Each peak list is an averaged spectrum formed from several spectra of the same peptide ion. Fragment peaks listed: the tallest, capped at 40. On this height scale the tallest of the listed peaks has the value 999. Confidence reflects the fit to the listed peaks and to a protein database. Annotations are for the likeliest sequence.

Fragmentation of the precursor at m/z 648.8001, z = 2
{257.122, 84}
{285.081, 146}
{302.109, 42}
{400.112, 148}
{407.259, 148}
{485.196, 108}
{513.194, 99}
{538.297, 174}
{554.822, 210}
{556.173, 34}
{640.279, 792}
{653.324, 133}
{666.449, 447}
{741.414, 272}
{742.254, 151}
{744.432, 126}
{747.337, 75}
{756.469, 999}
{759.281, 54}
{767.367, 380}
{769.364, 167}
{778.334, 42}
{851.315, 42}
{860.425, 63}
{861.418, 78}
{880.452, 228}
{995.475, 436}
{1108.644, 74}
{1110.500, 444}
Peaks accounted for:
407.259  y3
538.297  y4
653.324  y5
767.367  y6
880.452  y7
995.475  y8
1110.500  y9
302.109  b2
759.281  b6
742.254  b6-NH3
640.279  parent-NH3(2+)
Peptide: WDDINDMFLK
ID confidence: 99%
Other contenders: -
Mods: none | Calculated mass: 1295.5856 Da | Share of listed intensity explained: 48% | Order taken from the database: F8-K10

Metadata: Biological source: Zea mays. The peptide ions were fragmented by CID.